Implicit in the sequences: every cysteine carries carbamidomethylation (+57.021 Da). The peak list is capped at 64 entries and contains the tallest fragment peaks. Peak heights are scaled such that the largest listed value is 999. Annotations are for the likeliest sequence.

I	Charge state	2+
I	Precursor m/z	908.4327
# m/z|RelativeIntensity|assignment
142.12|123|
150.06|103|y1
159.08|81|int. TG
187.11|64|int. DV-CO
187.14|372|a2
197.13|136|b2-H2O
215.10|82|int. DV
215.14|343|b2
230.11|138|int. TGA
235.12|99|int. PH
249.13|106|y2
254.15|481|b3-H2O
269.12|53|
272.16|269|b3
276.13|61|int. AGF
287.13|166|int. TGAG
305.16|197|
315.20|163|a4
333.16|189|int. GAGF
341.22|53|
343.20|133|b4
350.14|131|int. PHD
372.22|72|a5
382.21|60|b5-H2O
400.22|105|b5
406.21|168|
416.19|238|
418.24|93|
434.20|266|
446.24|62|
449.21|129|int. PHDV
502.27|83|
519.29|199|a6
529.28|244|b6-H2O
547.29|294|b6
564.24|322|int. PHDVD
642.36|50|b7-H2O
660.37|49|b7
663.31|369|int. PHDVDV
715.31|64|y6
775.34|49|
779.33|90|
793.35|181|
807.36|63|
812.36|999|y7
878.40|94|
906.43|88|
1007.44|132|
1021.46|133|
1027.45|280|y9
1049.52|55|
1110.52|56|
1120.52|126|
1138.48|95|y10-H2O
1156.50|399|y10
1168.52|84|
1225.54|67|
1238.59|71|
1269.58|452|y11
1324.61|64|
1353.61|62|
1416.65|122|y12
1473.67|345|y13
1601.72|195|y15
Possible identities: {"ITGAGFIESQPHDVDVM": "almost certain, 99%"}
Modifications: none
Molecular formula: C79H122N20O27S
Monoisotopic mass: 1814.8509 Da
Intensity explained: 74%
Bond coverage: 11 of 16
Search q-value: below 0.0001
From protein: Inosine-5'-monophosphate dehydrogenase (guaB, A0A060HU17)
Residues: 461-477
Order not shown by the fragments: I1-T2, S9-Q10, H12-D15

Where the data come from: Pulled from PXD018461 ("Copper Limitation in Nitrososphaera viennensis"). Sample species: Nitrososphaera viennensis EN76. Sample conditions: strain: EN76; material: cells; treatment: copper limitation (TETA chelator); time: 13 days; extract: TRIzol protein extract. Digestion protease: trypsin. Measured on Q Exactive Plus. Note that fragments of known charge are reported as if singly charged.